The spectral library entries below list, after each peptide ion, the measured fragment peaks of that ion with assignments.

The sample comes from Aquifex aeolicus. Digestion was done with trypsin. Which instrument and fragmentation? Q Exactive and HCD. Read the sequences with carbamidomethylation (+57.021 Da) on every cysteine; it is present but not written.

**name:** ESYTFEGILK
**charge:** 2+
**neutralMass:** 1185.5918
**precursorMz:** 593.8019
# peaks
355.070 10000,
644.352 5640,
285.010 4048,
706.413 3289 y6,
807.462 3276 y7,
299.062 2216,
239.095 2006,
559.346 1581 y5,
260.197 1426 y2,
430.303 1423 y4,
937.463 1278,
824.378 1246,
445.172 1064,
970.524 1057 y8,
221.129 1026,
886.481 903,
418.995 876,
254.150 859,
300.155 802 internal EGI,
221.084 797,
249.123 782,
243.134 781,
199.071 767 b2-H2O,
334.140 750 internal FEG,
237.123 710,
463.182 705 b4-H2O,
189.087 682 a2,
429.198 682,
757.437 681,
187.072 673,
215.139 670,
171.077 604,
695.333 591,
373.080 573,
176.107 567,
580.310 565,
175.119 550,
231.115 540,
167.056 528,
282.145 523 internal EGI-H2O
Certainty: 0.99

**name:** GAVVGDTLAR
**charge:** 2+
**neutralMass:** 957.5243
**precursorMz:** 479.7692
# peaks
632.337 10000 y6,
731.405 6099 y7,
228.134 3845 b3,
637.294 2708,
460.288 2208 y4,
800.358 1887,
171.149 1759 internal VV-CO,
508.252 1516,
183.113 1244,
175.119 1205 y1,
199.144 1173 internal VV,
861.408 1153,
790.373 1110,
379.208 1060,
575.314 981 y5,
830.473 907 y8,
185.165 654,
265.119 493,
281.149 478,
303.203 475,
169.097 471,
619.285 454,
293.114 431,
675.347 425,
159.076 396,
304.129 358,
201.124 343,
251.103 337,
299.209 333,
233.166 293,
215.140 288 internal TL,
400.684 274,
220.152 258,
232.141 249,
246.181 242,
207.112 237,
197.129 224 internal TL-H2O,
698.264 222,
362.182 214,
215.081 213
Certainty: 0.99

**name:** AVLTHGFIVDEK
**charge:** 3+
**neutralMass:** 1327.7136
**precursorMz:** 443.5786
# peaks
171.149 10000,
235.119 7261,
472.745 6851 y8²⁺,
658.389 6592,
807.424 5938 y7,
276.155 5806 y2,
895.470 5195,
258.145 5024 y2-H2O,
516.769 4517,
418.229 3779,
199.181 3569,
565.296 3552,
669.334 2981,
171.113 2979 b2,
218.150 2808,
523.269 2769 y9²⁺,
685.436 2717,
534.231 2698,
579.811 2610 y10²⁺,
387.161 2321,
166.061 2314,
199.144 2307,
624.299 2004,
732.409 1957,
391.182 1937 y3,
388.254 1932,
944.485 1907 y8,
883.468 1791,
772.474 1743,
556.286 1732,
173.128 1729,
647.315 1718,
810.376 1653,
490.251 1625 y4,
227.175 1569,
771.359 1511,
521.761 1479,
587.353 1460,
201.124 1415,
623.299 1409
Certainty: 0.99

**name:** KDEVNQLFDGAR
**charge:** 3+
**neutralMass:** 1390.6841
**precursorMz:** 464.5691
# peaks
565.273 10000 y5,
303.177 6177 y3,
418.204 4243 y4,
714.341 2622 b6,
697.315 2161 b6-NH3,
678.357 1790 y6,
472.240 1724 b4,
603.310 1655,
175.119 1488 y1,
569.257 1304 b5-NH3,
586.285 1265 b5,
383.194 874,
226.082 856,
293.645 854 b5²⁺,
373.171 729 b3,
222.626 683,
357.674 608 b6²⁺,
187.144 606,
244.129 592 b2,
173.129 565,
454.231 529 b4-H2O,
827.428 491 b7,
158.092 484 y1-NH3,
243.109 474 internal NQ,
548.244 473 y5-NH3,
651.341 432,
355.160 424 b3-H2O,
283.141 421 y5²⁺,
729.452 409,
587.280 389,
810.398 388 b7-NH3,
235.144 387,
213.621 384,
302.159 383,
401.178 382 y4-NH3,
716.430 380,
286.150 370 y3-NH3,
197.129 366,
696.330 338 b6-H2O,
680.282 307
Certainty: 0.99

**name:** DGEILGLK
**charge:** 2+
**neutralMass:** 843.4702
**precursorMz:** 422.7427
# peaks
543.314 10000,
674.371 8086,
561.287 5591,
446.261 4644,
272.177 3767,
187.144 3638,
260.197 3174 y2,
630.393 3125,
317.218 3066 y3,
171.113 2998,
159.092 2610,
415.180 2435 b4,
302.097 2406 b3,
284.123 2117,
397.211 1842,
187.086 1727,
369.213 1725,
215.138 1453,
300.175 1404,
199.180 1334,
517.309 1276,
545.313 1250,
201.123 1091,
729.402 1019,
197.128 971,
730.421 945,
183.112 875,
525.304 867,
387.188 856 a4,
170.059 790,
229.118 790,
173.055 781 b2,
244.165 765,
258.145 764,
430.303 750 y4,
157.133 705,
227.154 676,
187.072 670,
543.384 646 y5,
227.102 637
Certainty: 0.99